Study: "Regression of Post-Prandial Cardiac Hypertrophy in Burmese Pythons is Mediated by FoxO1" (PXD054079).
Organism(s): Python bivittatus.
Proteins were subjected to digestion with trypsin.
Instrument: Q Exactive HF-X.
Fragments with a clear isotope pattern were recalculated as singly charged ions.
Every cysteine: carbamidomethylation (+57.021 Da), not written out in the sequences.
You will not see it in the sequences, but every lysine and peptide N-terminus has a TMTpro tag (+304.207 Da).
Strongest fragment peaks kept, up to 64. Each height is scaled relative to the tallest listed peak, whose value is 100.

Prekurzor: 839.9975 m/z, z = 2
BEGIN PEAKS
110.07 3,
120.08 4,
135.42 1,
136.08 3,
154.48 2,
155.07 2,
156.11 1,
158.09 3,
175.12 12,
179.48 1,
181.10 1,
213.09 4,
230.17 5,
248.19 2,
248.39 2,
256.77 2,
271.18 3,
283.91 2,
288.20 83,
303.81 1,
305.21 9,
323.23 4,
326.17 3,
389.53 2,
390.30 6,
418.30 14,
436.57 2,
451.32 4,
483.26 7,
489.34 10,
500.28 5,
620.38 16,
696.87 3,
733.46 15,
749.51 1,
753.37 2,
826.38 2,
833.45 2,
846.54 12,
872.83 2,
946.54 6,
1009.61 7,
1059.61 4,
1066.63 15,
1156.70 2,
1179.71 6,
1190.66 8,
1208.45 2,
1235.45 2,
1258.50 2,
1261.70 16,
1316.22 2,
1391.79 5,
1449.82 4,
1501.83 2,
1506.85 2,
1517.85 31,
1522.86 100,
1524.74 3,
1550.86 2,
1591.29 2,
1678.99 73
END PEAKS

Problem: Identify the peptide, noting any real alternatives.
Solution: LAMILYGIPDIR (0.99)

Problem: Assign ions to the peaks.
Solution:
175.12	y1
288.20	y2
500.28	y4
833.45	y7
946.54	y8
1059.61	y9
1190.66	y10
1261.70	y11
418.30	b1
489.34	b2
620.38	b3
733.46	b4
846.54	b5
1009.61	b6
1066.63	b7
1179.71	b8
1391.79	b10
158.09	y1-NH3
271.18	y2-NH3
483.26	y4-NH3
390.30	a1
1678.99	prec
213.09	int(PD)
326.17	int(IPD)
136.08	imm(Y)
305.21	cleaved tag

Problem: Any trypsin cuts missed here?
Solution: Zero.

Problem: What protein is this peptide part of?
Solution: phenylalanine--tRNA ligase (LOC103050734, A0A9F2WCN6), residues 34 to 45.

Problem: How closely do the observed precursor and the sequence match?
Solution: -0.5 ppm, based on a calculated m/z of 839.9979.